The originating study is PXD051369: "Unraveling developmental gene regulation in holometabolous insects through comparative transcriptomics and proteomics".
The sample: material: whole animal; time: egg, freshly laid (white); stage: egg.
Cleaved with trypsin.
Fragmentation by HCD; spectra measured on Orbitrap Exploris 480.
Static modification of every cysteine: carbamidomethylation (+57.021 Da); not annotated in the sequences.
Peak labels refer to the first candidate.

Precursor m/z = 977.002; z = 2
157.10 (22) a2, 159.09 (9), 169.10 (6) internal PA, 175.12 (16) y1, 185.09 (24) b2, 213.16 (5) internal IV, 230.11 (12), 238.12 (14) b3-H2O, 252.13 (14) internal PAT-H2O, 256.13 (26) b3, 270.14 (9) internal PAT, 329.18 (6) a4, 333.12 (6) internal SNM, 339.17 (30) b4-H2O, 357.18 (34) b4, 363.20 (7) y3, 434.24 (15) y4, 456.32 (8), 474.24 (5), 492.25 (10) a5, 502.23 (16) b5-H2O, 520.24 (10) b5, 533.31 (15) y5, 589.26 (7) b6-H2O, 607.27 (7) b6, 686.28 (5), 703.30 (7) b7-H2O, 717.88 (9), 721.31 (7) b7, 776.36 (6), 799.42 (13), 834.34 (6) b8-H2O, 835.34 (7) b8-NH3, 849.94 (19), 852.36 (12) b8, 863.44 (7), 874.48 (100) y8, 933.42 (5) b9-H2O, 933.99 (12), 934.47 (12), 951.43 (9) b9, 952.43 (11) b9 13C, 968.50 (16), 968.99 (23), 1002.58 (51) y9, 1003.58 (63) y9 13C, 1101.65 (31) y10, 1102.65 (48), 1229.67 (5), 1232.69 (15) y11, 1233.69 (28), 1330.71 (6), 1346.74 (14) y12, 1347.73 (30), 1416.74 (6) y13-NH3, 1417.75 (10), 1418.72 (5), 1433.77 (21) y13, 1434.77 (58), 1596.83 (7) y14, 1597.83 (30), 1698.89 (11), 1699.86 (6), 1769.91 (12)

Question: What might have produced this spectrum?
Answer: SPATYSNMVKPMIVASTR
Certainty: 99%
Runners-up: none

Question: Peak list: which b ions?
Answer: b2, b3, b4, b5, b6, b7, b8 and b9.

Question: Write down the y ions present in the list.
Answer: y1, y3, y4, y5, y8, y9, y10, y11, y12, y13 and y14.